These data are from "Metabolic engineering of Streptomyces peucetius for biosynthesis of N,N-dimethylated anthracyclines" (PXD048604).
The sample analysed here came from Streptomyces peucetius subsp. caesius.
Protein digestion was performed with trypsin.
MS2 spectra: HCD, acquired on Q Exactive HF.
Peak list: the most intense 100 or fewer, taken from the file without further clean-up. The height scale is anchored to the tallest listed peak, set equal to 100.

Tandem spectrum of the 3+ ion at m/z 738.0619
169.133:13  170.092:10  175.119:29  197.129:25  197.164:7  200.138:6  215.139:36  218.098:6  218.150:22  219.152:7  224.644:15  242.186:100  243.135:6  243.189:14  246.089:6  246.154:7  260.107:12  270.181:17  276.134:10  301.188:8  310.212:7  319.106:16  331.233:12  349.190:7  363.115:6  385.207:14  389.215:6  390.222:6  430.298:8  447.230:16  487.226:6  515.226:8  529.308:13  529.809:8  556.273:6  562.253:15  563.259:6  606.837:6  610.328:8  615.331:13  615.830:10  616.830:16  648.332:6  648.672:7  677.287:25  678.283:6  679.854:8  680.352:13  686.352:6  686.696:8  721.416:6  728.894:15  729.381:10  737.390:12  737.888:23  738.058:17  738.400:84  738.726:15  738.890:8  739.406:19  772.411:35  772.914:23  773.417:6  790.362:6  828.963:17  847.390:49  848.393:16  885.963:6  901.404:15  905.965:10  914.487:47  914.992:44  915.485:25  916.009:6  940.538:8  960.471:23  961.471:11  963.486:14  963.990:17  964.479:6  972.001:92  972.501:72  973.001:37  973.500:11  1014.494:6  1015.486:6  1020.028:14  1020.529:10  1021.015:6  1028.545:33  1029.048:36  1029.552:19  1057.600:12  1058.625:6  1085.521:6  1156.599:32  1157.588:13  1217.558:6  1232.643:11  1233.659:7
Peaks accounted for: y1 175.119 | a2 242.186 | a2 M+1 243.189 | b2 270.181 | b3 385.207 | y10^2+ 529.308 | y10^2+ M+1 529.809 | b5 556.273 | y12^2+ 615.331 | y12^2+ M+1 615.830 | y19^3+ 648.332 | y19^3+ M+1 648.672 | y13^2+ 679.854 | y13^2+ M+1 680.352 | parent^3+ 738.058 | y15^2+ 772.411 | y15^2+ M+1 772.914 | y15^2+ M+2 773.417 | y16^2+ 828.963 | y17^2+ 885.963 | y18-17^2+ 905.965 | y18^2+ 914.487 | y18^2+ M+1 914.992 | y19-17^2+ 963.486 | y19-17^2+ M+1 963.990 | y19^2+ 972.001 | y19^2+ M+1 972.501 | y19^2+ M+2 973.001 | y19^2+ M+3 973.500 | y20-17^2+ 1020.028 | y20-17^2+ M+1 1020.529 | y20^2+ 1028.545 | y20^2+ M+1 1029.048 | y20^2+ M+2 1029.552 | y10 1057.600
Leading candidate: (cam)-VLDGNLGKEGDEATGVAVVRR (confidence 85%)
Molecular formula: C92H158N30O33; Backbone bonds with an ion: 10 of 20; Stretches of unproven order: G7-K8, G10-D11, E12-R20